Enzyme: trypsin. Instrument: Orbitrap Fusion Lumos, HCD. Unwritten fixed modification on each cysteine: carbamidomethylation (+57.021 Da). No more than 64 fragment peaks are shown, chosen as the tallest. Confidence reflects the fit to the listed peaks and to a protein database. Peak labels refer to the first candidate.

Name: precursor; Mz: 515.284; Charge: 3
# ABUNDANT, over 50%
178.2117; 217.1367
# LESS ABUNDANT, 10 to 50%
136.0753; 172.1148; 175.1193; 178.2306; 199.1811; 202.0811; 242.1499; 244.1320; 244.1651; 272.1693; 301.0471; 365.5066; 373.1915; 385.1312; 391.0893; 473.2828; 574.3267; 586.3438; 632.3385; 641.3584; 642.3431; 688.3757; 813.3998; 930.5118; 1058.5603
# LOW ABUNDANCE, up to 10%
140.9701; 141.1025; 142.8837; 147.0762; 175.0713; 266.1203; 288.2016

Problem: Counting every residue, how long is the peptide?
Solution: The peptide has 12 residues.

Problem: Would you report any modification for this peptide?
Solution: Yes - a diglycine remnant of ubiquitin on K6.

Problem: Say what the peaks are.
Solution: 175.1193 (y1 +R) | 288.2016 (y2 +I) | 473.2828 (y4 +AN) | 574.3267 (y5 +T) | 688.3757 (y6 +N) | 930.5118 (y7 +K(gg)) | 1058.5603 (y8 +Q) | 373.1915 (b3 +MIQ) | 641.3584 (y10-H2O++) | 217.1367 (a2)

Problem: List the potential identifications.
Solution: MIQLQK(gg)NTANIR
Match confidence: secure

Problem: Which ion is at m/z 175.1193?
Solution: Peak m/z 175.1193 -> y1: the last residue (R), charge 1+.